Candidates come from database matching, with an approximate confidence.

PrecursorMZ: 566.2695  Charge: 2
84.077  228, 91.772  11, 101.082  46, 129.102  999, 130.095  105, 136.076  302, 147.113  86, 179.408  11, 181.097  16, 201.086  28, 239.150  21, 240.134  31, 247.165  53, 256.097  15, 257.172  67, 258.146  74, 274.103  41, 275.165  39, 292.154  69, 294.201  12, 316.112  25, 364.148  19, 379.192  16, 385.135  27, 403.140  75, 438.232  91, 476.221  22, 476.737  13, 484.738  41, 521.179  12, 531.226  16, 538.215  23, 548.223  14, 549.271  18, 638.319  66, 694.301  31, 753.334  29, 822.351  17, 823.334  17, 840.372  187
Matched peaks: 147.113 y1 +K; 438.232 y3 +YQ; 638.319 y5 +AE; 753.334 y6 +D; 840.372 y7 +S; 484.738 y8^2 +K; 379.192 b3 +YKS; 694.301 b6 +DAE; 129.102 y1-18; 258.146 y2-17; 549.271 y4-18; 822.351 y7-18; 823.334 y7-17; 476.221 b4-18; 274.103 int. SDA; 316.112 int. DAE; 364.148 int. AEY; 136.076 imm. Y
Peptide candidates:
  YKSDAEYQK: very strong, 99%
Modified residues: none
Bond coverage: 6 of 8
Protein: Pneumococcal surface protein A (pspA, A0A0H2UMZ8)
Organism: Streptococcus pneumoniae

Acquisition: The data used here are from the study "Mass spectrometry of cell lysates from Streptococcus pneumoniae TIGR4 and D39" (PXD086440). Species in the dataset: Streptococcus pneumoniae TIGR4 and Streptococcus pneumoniae D39. The digestion used trypsin. Note that the instrument was Q Exactive HF.